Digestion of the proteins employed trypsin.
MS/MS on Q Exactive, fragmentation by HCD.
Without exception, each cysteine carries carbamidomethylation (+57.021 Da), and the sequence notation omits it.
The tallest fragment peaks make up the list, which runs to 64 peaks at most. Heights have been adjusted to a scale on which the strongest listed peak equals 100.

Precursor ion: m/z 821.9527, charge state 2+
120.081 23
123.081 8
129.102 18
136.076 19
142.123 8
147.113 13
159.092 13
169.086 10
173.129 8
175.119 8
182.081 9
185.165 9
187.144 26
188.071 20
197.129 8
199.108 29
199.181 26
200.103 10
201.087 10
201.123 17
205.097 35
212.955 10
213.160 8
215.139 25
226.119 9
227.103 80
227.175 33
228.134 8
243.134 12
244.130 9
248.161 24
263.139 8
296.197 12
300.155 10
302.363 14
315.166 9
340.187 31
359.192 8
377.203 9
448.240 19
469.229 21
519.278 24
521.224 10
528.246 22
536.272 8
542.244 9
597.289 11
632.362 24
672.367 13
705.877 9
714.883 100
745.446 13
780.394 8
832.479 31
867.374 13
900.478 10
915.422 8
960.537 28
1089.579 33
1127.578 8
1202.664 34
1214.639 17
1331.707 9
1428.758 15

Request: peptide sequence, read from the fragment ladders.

The precursor ion at m/z 821.9527 carries charge 2+, so its neutral mass is 1641.891 Da.

Stepping through the y ions from the C-terminus, beginning from water plus a proton (19.018):
y1 147.113: +128.095 = K
y2 248.161: +101.048 = T
y3 377.203: +129.042 = E
y4 448.240: +71.037 = A
y5 519.278: +71.038 = A
y6 632.362: +113.084 = L/I
y7 745.446: +113.084 = L/I
y8 832.479: +87.033 = S
y9 960.537: +128.058 = Q
y10 1089.579: +129.042 = E
y11 1202.664: +113.085 = L/I
y12 1331.707: +129.043 = E
y13 1428.758: +97.051 = P
What is left from the last y ion to MH+: 214.14 = a gap, perhaps L/I + T

These singly charged ions give only part of the sequence: (214.14 Da)PELEQSLLAAETK. Read L as L or I.

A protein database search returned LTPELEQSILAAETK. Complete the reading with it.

The gap of 214.14 is LT, calculated 214.132.
Total: 1641.883 Da calculated, 1641.891 Da from the precursor.

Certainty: 0.99
Fragment annotation: 147.113 = y1 +K, 248.161 = y2 +T, 377.203 = y3 +E, 448.240 = y4 +A, 519.278 = y5 +A, 632.362 = y6 +L, 745.446 = y7 +I, 832.479 = y8 +S, 960.537 = y9 +Q, 1089.579 = y10 +E, 1202.664 = y11 +L, 1331.707 = y12 +E, 1428.758 = y13 +P, 714.883 = y13(2+), 215.139 = b2 +LT, 129.102 = y1-18, 359.192 = y3-18, 705.877 = y13-18(2+), 197.129 = b2-18, 187.144 = a2, 340.187 = int. PEL, 469.229 = int. PELE, 597.289 = int. PELEQ